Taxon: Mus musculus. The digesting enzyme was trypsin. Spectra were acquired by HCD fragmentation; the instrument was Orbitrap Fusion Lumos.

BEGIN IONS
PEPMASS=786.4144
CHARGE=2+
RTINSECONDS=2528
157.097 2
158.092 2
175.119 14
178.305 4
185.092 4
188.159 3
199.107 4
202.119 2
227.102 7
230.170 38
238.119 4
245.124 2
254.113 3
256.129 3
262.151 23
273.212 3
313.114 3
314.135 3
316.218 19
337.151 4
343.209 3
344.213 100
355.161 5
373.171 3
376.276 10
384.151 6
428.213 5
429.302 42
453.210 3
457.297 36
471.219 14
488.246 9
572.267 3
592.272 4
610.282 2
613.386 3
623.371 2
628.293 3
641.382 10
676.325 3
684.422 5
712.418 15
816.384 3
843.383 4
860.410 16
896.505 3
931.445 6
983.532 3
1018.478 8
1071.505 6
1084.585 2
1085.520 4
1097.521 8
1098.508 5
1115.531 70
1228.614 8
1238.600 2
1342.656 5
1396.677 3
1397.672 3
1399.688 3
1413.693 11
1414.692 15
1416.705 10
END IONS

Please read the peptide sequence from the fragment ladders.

In neutral form, the 2+ precursor at m/z 786.4144 has a mass of 1570.814 Da.

Series: y; read from: C-terminus; start: water plus a proton (19.018):
y1 175.119: +156.101 = R
y2 262.151: +87.032 = S
y4 488.246: +226.095 = maybe E + P; order not shown
y6 676.325: +188.079 = maybe G + M, or S + T; order not shown
y8 860.410: +184.085 = maybe P + S; order not shown
y9 931.445: +71.035 = A
y10 1018.478: +87.033 = S
y11 1115.531: +97.053 = P
y12 1228.614: +113.083 = L/I
From the final y ion to the full peptide (MH+): 343.21 = N with the terminal +229.16

b ladder (N-terminus first), start = proton (1.007):
b1 344.213: +343.206 = N with the terminal +229.16
b2 457.297: +113.084 = L/I
b4 641.382: +184.085 = maybe P + S; order not shown
b5 712.418: +71.036 = A
b7 896.505: +184.087 = maybe P + S; order not shown
b8 983.532: +87.027 = S
b9 1084.585: +101.053 = T

From these steps alone: [+229.1629]-NLPSA(184.087 Da)ST(226.095 Da)SR. Leu and Ile weigh the same, so both are written L.

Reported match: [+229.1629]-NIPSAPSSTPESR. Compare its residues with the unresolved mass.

Gap 184.087 -> PS (184.085)
Gap 226.095 -> PE (226.095)
The peptide's calculated mass is 1570.815 Da.

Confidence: high
Ion assignments: internal-PS-CO 157.097 | y1-NH3 158.092 | y1 175.119 | internal-PS 185.092 | internal-TP 199.107 | internal-PE 227.102 | cleaved tag 230.170 | internal-PSA-H2O 238.119 | y2-NH3 245.124 | internal-PSA 256.129 | y2 262.151 | internal-PES 314.135 | a1 316.218 | b1 344.213 | internal-PSST 373.171 | a2 429.302 | b2 457.297 | y4-NH3 471.219 | y4 488.246 | y5-NH3 572.267 | a4 613.386 | b4-H2O 623.371 | b4 641.382 | y6 676.325 | a5 684.422 | b5 712.418 | y8-NH3 843.383 | y8 860.410 | b7 896.505 | y9 931.445 | b8 983.532 | y10 1018.478 | b9 1084.585 | y11-H2O 1097.521 | y11-NH3 1098.508 | y11 1115.531 | y12 1228.614